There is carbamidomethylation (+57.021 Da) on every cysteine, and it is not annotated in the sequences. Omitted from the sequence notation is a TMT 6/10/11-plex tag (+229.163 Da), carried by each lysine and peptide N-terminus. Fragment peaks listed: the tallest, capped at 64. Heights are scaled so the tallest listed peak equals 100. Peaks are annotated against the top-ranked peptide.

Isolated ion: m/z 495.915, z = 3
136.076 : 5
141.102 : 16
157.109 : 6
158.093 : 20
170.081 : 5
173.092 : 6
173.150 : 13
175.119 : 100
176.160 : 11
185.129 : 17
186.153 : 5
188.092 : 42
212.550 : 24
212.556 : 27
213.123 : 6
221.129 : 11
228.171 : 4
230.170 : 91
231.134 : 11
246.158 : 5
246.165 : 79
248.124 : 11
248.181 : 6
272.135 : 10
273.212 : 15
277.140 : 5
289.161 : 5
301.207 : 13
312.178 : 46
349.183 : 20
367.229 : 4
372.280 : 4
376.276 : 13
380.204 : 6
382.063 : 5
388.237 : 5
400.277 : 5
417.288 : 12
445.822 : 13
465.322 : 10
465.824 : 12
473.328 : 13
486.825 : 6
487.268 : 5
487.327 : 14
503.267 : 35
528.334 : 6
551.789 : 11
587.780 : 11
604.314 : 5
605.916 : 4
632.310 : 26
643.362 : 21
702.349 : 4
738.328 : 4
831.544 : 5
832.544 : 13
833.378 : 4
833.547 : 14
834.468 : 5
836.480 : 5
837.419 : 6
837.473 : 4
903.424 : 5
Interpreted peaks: 175.119 = y(1), 230.170 = intact tag, 312.178 = y(2), 503.267 = b(3), 632.310 = b(4), 158.093 = y(1)-NH3, 273.212 = a(1), 301.207 = b(1), 587.780 = b(9)++, 157.109 = y(1)-H2O, 604.314 = a(4), 903.424 = b(7), 388.237 = b(2), 738.328 = y(6)-NH3
Rank 1: ASDEVGDRDHR
Estimated confidence: 99%
Mods: only the fixed ones
Chemical formula: C56[13C]4H97N20[15N]O23
Calculated mass: 1484.7171 Da
Explained intensity: 40%
Bond coverage: 7 of 10
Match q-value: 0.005
From protein: Alpha-taxilin (Txlna, Q6PAM1)
Position in protein: 147-157
Protein's organism: Mus musculus
Order taken from the database: V5-D7, R8-D9

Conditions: Sampled organism(s): Mus musculus. The sample: material: liver. Cleavage enzyme: trypsin. The mass spectrometer used for acquisition was Q Exactive HF.